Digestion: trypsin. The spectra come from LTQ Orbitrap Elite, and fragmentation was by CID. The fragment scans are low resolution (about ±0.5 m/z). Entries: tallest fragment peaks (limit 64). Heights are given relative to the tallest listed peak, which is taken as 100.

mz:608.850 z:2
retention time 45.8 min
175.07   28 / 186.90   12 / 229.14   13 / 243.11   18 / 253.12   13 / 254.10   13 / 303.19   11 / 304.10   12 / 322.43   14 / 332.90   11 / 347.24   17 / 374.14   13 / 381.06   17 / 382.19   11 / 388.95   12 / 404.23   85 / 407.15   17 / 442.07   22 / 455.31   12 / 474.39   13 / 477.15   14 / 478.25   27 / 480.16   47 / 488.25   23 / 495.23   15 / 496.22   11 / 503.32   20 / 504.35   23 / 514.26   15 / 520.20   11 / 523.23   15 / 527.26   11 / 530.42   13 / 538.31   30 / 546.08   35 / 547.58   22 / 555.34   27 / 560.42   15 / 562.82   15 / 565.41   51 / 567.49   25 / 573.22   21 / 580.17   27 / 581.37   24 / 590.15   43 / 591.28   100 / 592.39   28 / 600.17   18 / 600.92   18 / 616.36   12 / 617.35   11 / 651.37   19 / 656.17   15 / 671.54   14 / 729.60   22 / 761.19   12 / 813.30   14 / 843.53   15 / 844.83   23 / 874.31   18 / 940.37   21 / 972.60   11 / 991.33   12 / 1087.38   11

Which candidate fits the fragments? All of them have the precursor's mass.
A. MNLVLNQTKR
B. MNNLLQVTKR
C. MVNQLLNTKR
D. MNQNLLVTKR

D, that is, MNQNLLVTKR. b and y ions matched: 4 for A, 5 for B, 4 for C and 11 for D.

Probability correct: 0.99
Annotated peaks: 404.23 y3+, 175.07 y1+, 488.25 b4+, 729.60 y6+, 503.32 y4+, 843.53 y7+, 229.14 b2-NH3+, 374.14 b3+, 616.36 y5+, 303.19 y2+